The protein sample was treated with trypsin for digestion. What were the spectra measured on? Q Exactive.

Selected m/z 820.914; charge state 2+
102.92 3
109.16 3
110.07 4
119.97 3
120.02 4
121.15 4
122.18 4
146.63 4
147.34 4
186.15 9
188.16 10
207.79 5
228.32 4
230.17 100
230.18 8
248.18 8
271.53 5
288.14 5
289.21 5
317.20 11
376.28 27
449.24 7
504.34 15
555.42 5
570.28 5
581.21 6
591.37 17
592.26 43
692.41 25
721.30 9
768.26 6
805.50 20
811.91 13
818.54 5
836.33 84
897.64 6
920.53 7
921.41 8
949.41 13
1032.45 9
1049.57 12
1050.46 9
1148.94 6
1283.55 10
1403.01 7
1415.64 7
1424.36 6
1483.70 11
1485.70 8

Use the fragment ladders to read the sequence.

A precursor at m/z 820.914 with charge 2+ means a neutral mass of 1639.813 Da.

The y series is read from the C-terminus and starts from water plus a proton (19.018):
y1 376.28: +357.26 = K(+229.16)
y2 504.34: +128.06 = Q
y3 591.37: +87.03 = S
y4 692.41: +101.04 = T
y5 805.50: +113.09 = L/I
y6 920.53: +115.03 = D
y7 1049.57: +129.04 = E
Delta (MH+ - last y): 591.25 = a stretch of undetermined residues

b-ion series, N-terminus onward, starting at 1.007 (a proton):
b1 317.20: +316.19 = S with the terminal +229.16
b3 592.26: +275.06 = a gap, perhaps C(+57.02) + D
b4 721.30: +129.04 = E
b5 836.33: +115.03 = D
b6 949.41: +113.08 = L/I
b7 1050.46: +101.05 = T
Last b ion to whole peptide (MH+, less water): 572.35 = a stretch of undetermined residues

These singly charged ions give only part of the sequence: [TMT6plex]-S[275.06 Da]EDLTSQK[TMT6plex]. L = Leu or Ile.

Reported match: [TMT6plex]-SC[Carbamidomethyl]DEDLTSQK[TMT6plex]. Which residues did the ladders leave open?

Gap 275.06 -> C[Carbamidomethyl]D (275.058)
Total: 1639.813 Da calculated, 1639.813 Da from the precursor.

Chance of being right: 0.99
Fragment matches: 230.17 whole tag, 289.21 a1, 317.20 b1, 376.28 y1, 449.24 a2, 504.34 y2, 591.37 y3, 592.26 b3, 692.41 y4, 721.30 b4, 805.50 y5, 811.91 prec-H2O^2, 836.33 b5, 920.53 y6, 921.41 a6, 949.41 b6, 1032.45 b7-H2O, 1049.57 y7, 1050.46 b7